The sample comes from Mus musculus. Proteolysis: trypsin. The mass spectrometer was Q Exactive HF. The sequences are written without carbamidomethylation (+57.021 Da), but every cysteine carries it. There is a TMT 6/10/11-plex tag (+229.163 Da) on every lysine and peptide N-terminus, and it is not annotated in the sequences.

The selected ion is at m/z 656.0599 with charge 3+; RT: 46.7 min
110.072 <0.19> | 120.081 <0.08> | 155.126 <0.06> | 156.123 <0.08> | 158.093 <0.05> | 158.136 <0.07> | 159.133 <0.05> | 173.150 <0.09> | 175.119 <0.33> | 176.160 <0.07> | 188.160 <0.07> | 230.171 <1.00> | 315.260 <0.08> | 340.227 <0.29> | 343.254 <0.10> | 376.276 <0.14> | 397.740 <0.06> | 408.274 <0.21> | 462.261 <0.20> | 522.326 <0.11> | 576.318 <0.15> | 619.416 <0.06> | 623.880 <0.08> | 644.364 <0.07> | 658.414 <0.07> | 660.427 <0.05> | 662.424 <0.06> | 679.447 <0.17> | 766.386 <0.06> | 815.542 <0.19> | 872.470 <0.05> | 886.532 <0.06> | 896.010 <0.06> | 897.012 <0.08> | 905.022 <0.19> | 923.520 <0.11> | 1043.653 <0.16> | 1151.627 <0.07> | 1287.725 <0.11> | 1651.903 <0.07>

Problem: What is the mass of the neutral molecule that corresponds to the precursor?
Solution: 1965.158 Da, which is the difference m/z − 1.00728 multiplied by 3.

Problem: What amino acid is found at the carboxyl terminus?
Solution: Residue: arginine (R).

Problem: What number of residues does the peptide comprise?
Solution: Peptide length = 10 residues.

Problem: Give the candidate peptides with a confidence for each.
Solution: LKDIDEDFKR (99%)

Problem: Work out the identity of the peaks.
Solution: 175.119 [y1], 679.447 [y3], 340.227 [y3^2], 397.740 [y4^2], 923.520 [y5], 462.261 [y5^2], 1151.627 [y7], 576.318 [y7^2], 343.254 [b1], 815.542 [b3], 408.274 [b3^2], 1043.653 [b5], 522.326 [b5^2], 1287.725 [b7], 644.364 [b7^2], 158.093 [y1-NH3], 662.424 [y3-NH3], 315.260 [a1], 120.081 [imm. F], 230.171 [tag ion]